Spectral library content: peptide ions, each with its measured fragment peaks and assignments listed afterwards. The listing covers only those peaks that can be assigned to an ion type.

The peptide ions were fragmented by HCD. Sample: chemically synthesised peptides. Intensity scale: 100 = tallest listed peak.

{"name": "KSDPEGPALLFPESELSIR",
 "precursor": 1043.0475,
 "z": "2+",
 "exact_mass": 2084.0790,
 "MZ": [175.120, 198.123, 199.107, 216.133, 226.118, 227.102, 282.180, 284.124, 288.203, 313.150, 331.161, 339.201, 342.131, 375.233, 452.217, 488.320, 529.262, 539.248, 557.258, 565.295, 596.266, 614.275, 704.394, 782.361, 833.442, 867.459, 869.463, 877.446, 877.968, 878.470, 895.451, 913.461, 930.490, 990.533, 1008.527, 1034.040, 1034.538, 1077.556, 1155.610, 1190.644, 1303.727, 1374.760, 1471.816, 1528.831, 1529.836, 1657.872, 1658.862, 1754.930, 1755.929],
 "y": [21, 5, 9, 5, 5, 11, 5, 10, 4, 7, 55, 6, 6, 6, 4, 15, 4, 5, 21, 12, 5, 16, 17, 11, 4, 6, 4, 5, 35, 43, 16, 6, 100, 4, 14, 6, 15, 68, 21, 57, 21, 8, 31, 32, 36, 4, 5, 31, 36],
 "label": ["y1+", "b2-H2O+", "b2-NH3+", "b2+", "int(GPA)", "int(PE)", "int(PAL)", "int(PEG)", "y2+", "b3-H2O+", "b3+", "int(GPAL)", "int(DPE)", "y3+", "int(PEGPA)", "y4+", "a5+", "b5-H2O+", "b5+", "int(PEGPAL)", "b6-H2O+", "b6+", "y6+", "b8+", "y7+", "a9+", "y16-NH3++", "b9-H2O+", "y16++", "y16++ iso1", "b9+", "y8-NH3+", "y8+", "b10-H2O+", "b10+", "precursor-H2O++", "precursor-NH3++", "y9+", "b11+", "y10+", "y11+", "y12+", "y13+", "y14+", "y14+ iso1", "y15+", "y15+ iso1", "y16+", "y16+ iso1"]}
How sure: 99%

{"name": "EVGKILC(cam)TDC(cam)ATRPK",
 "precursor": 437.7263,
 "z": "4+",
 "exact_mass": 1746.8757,
 "MZ": [129.102, 133.043, 147.113, 186.124, 189.087, 199.181, 201.123, 211.108, 217.082, 226.155, 227.176, 234.090, 244.165, 262.085, 274.122, 299.208, 329.192, 358.182, 359.102, 366.695, 377.113, 396.224, 400.267, 412.292, 424.209, 465.726, 474.732, 501.315, 507.263, 509.309, 545.742, 546.237, 554.747, 572.351, 611.289, 622.393, 667.831, 715.363, 732.382, 847.411, 948.456, 1108.491],
 "y": [77, 51, 7, 71, 5, 15, 33, 13, 9, 6, 8, 12, 29, 9, 9, 16, 5, 8, 7, 33, 14, 23, 17, 11, 18, 10, 33, 56, 13, 100, 10, 13, 57, 65, 29, 21, 19, 6, 50, 33, 18, 8],
 "label": ["y1-H2O+", "immonium C(cam)", "y1+", "int(GK)", "int(TD-CO)", "int(IL-CO)", "a2+", "b2-H2O+", "int(TD)", "y2-H2O+", "int(IL)", "int(C(cam)T-CO)", "y2+", "int(C(cam)T)", "int(LC(cam))", "int(GKI)", "int(ATR)", "y6-NH3++", "int(C(cam)TD-H2O)", "y6++", "int(C(cam)TD)", "b4-H2O+", "y3+", "int(GKIL)", "y7++", "y8-H2O++", "y8++", "y4+", "y13+++", "b5-H2O+", "y9-H2O++", "y9-NH3++", "y9++", "y5+", "y10++", "b6-H2O+", "y11++", "y6-NH3+", "y6+", "y7+", "y8+", "y9+"]}
How sure: 99%

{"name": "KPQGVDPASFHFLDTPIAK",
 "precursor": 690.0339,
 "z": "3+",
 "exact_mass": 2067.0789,
 "MZ": [110.071, 120.081, 129.102, 130.087, 147.113, 183.149, 200.139, 211.143, 218.150, 226.119, 226.155, 354.214, 428.288, 497.235, 521.291, 529.335, 582.794, 625.331, 638.339, 644.365, 647.334, 656.327, 684.029, 684.361, 712.870, 713.374, 722.385, 757.451, 770.385, 793.417, 811.903, 820.909, 857.944, 862.441, 869.429, 880.452, 904.513, 913.462, 925.974, 970.500, 1009.506, 1027.522, 1041.579],
 "y": [88, 44, 75, 32, 59, 16, 25, 17, 91, 25, 30, 18, 50, 41, 54, 60, 57, 100, 14, 20, 39, 48, 23, 33, 15, 23, 99, 54, 69, 15, 59, 58, 33, 16, 14, 29, 89, 23, 16, 30, 14, 62, 26],
 "label": ["immonium H", "immonium F", "y1-H2O+", "y1-NH3+", "y1+", "int(PI-CO)", "y2-H2O+", "int(PI)", "y2+", "int(PQ)", "b2+", "b3+", "y4+", "int(PQGVD)", "y9++", "y5+", "b11++", "b6+", "y11++", "y6+", "y18+++", "b12++", "precursor-H2O+++", "precursor-NH3+++", "b13++", "y13-H2O++", "b7+", "y7+", "b14++", "b8+", "b15-H2O++", "b15++", "y16++", "b9-H2O+", "b16++", "b9+", "y8+", "y17-NH3++", "b17++", "y18++", "b10-H2O+", "b10+", "y9+"]}
How sure: 99%

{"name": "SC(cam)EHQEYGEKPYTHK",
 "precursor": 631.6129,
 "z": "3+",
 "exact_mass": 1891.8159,
 "MZ": [110.072, 129.102, 130.087, 136.076, 147.113, 220.074, 248.070, 284.172, 323.171, 377.111, 385.217, 387.220, 480.252, 486.177, 514.171, 549.259, 552.775, 561.783, 602.602, 624.756, 625.611, 627.324, 642.230, 645.336, 681.331, 681.821, 690.334, 750.351, 758.863, 771.275, 773.431, 796.826, 805.336, 805.845, 814.381, 823.385, 864.864, 873.864, 934.338, 959.495, 991.350, 1120.402, 1248.503],
 "y": [3, 24, 4, 2, 10, 2, 8, 3, 4, 3, 2, 4, 3, 2, 5, 2, 3, 16, 8, 2, 100, 9, 5, 32, 3, 4, 6, 3, 16, 14, 3, 2, 3, 4, 6, 15, 3, 16, 5, 3, 3, 14, 2],
 "label": ["immonium H", "y1-H2O+", "y1-NH3+", "immonium Y", "y1+", "a2+", "b2+", "y2+", "y5++", "b3+", "y3+", "y6++", "y8++", "a4+", "b4+", "y13+++", "y9-H2O++", "y9++", "y14+++", "b10++", "precursor-H2O+++", "y5-H2O+", "b5+", "y5+", "y11-H2O++", "y11-NH3++", "y11++", "y12-NH3++", "y12++", "b6+", "y6+", "b13-NH3++", "b13++", "b13++ iso1", "y13-H2O++", "y13++", "b14-H2O++", "b14++", "b7+", "y8+", "b8+", "b9+", "b10+"]}
How sure: 99%

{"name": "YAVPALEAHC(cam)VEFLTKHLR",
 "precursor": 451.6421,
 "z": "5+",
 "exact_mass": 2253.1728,
 "MZ": [102.054, 110.071, 120.081, 136.076, 141.102, 157.134, 169.097, 175.119, 185.128, 197.128, 207.112, 209.103, 213.134, 215.137, 217.097, 230.150, 235.108, 251.150, 268.165, 288.203, 298.096, 320.133, 334.176, 338.145, 389.151, 408.233, 425.261, 431.226, 457.780, 480.590, 502.266, 526.207, 553.357, 651.858, 654.404, 767.494, 914.555, 1043.599],
 "y": [8, 45, 100, 31, 11, 11, 13, 23, 6, 10, 21, 13, 5, 7, 6, 6, 51, 8, 6, 12, 7, 7, 18, 8, 5, 7, 32, 6, 6, 7, 6, 6, 21, 6, 44, 14, 10, 9],
 "label": ["immonium E", "immonium H", "immonium F", "immonium Y", "int(PA-CO)", "int(AL-CO)", "int(PA)", "y1+", "int(AL)", "int(VP)", "a2+", "int(AH)", "y3++", "int(LT)", "b2-H2O+", "int(TK)", "b2+", "int(HL)", "int(AVP)", "y2+", "int(HC(cam))", "int(EAH-H2O)", "b3+", "int(EAH)", "int(C(cam)VE)", "y3-NH3+", "y3+", "b4+", "y7++", "y11+++", "b5+", "int(HC(cam)VE)", "y4+", "y10++", "y5+", "y6+", "y7+", "y8+"]}
How sure: 99%